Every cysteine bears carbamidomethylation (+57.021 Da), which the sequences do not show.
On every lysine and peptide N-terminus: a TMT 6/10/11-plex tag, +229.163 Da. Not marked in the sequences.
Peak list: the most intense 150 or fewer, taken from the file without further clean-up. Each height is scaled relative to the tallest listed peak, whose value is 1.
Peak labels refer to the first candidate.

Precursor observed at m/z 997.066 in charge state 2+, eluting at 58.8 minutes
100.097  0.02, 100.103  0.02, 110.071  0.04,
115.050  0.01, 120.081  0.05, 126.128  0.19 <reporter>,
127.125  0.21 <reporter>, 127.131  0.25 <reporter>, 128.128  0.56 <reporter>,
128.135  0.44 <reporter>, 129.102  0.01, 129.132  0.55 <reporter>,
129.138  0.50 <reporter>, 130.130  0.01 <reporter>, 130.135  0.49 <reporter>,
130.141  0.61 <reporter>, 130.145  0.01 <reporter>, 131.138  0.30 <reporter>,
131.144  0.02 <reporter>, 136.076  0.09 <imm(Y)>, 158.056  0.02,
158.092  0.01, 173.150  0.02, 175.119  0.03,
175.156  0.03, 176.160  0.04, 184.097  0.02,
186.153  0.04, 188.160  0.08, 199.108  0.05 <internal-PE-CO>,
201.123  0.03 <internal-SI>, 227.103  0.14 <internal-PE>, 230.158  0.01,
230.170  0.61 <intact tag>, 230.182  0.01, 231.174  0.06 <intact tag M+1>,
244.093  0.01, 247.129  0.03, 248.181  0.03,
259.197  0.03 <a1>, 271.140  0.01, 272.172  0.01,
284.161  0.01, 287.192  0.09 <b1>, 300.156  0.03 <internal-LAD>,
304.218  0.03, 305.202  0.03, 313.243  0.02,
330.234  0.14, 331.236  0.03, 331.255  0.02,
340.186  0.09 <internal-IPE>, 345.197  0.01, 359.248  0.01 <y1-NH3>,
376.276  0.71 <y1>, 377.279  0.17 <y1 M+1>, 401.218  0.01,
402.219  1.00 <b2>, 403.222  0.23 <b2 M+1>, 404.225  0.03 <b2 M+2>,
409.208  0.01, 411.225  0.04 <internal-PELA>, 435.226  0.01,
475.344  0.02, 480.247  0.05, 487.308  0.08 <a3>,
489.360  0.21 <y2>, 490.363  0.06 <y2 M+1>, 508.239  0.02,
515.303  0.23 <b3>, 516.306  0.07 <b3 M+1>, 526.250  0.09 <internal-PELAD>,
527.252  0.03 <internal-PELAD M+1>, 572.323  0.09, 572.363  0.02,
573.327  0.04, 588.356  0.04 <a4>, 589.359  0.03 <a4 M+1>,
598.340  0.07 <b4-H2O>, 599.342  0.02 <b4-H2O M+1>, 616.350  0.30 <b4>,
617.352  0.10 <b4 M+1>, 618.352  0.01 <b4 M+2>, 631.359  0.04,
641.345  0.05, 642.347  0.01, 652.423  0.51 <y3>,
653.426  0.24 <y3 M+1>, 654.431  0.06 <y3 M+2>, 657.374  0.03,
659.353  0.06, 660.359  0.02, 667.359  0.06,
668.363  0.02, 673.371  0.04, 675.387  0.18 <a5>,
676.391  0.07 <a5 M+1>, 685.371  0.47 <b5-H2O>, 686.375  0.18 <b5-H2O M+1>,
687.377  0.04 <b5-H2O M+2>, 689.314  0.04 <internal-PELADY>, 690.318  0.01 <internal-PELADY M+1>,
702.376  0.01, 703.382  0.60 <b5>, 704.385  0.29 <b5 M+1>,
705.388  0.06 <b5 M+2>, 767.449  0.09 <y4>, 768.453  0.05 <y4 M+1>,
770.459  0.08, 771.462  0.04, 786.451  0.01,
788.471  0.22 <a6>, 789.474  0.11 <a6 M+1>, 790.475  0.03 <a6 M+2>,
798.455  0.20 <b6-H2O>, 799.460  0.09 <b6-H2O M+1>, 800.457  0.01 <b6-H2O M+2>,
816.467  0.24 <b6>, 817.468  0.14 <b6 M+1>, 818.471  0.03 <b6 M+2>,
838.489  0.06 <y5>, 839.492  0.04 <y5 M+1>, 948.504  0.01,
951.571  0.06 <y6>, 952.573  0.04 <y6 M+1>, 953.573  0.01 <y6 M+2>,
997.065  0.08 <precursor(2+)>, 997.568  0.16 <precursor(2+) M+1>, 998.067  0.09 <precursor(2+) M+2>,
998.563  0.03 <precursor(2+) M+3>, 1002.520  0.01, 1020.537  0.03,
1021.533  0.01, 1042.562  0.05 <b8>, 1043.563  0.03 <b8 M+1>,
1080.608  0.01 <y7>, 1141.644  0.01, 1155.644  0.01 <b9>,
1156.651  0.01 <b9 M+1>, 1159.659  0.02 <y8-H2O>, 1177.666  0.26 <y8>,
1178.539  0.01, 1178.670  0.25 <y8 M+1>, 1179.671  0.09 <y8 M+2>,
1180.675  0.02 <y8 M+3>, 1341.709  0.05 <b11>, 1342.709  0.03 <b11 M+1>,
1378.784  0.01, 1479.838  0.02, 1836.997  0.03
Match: GDITSIPELADYIK
Match confidence: 0.99
Formula: C85[13C]8H151N17[15N]2O28
Bonds covered: 13 of 13
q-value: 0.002
Cleavage: one end was not made by the enzyme
Residues whose order the peaks leave open: none

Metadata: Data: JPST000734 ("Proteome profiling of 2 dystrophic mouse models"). Biological source: Mus musculus. The sample: strain: C57BL/6 background; material: tibialis anterior muscle; health: mixed: healthy and Duchenne muscular dystrophy models; time: 16 weeks of age; multiplexed genotypes: wild type, mdx, mdx52 (3 mice each); fraction: IEF fraction 16. Proteolysis was carried out with trypsin. Run on Q Exactive, fragmented with HCD.